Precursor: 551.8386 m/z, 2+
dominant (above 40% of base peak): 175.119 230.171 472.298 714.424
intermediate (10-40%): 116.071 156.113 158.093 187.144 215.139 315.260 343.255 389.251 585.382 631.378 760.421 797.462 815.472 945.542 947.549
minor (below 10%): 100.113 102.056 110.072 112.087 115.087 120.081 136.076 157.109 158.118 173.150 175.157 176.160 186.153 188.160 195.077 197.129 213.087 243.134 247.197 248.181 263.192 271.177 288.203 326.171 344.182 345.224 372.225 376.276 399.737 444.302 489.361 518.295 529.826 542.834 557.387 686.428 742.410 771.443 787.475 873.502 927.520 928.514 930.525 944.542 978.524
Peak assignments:
y1 +R	175.119
y2 +L	288.203
y3 +T	389.251
y4 +E	518.295
y5 +L	631.378
y6 +E	760.421
b1 +(tmt)-L	343.255
b2 +E	472.298
b3 +L	585.382
b4 +E	714.424
b5 +T	815.472
y1-H2O	157.109
y1-NH3	158.093
y2-NH3	271.177
y3-NH3	372.225
y6-H2O	742.410
b5-H2O	797.462
a1	315.260
a2	444.302
a3	557.387
a4	686.428
a5	787.475
p-H2O^2	542.834
int TL-CO	187.144
int TL-H2O	197.129
int TL	215.139
int EL	243.134
int LET-H2O	326.171
int LET	344.182
imm E	102.056
imm R-NH3	112.087
tag ion	230.171
Best match: (tmt)-LELETLR (secure, 99%)
Modified residues: a TMT 6/10/11-plex tag on the N-terminus; Chemical formula: C46[13C]4H88N11[15N]O15; Theoretical neutral mass: 1101.6597 Da; Error: +2.7 ppm; Intensity explained: 72%; Cleavages seen: 6 of 6; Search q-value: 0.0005; Protein match: CAP-Gly domain-containing linker protein 1 (Clip1, Q922J3); Organism: Mus musculus; Measured neutral mass: 1101.663 Da; Order not fixed by the main ion series: none

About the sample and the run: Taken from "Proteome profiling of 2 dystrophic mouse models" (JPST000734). The sample material stems from Mus musculus. Sample conditions: strain: C57BL/6 background; material: tibialis anterior muscle; health: mixed: healthy and Duchenne muscular dystrophy models; multiplexed genotypes: wild type, mdx, mdx52 (3 mice each); fraction: IEF fraction 45. Digestion enzyme: trypsin. Instrument: Q Exactive; fragmentation: HCD.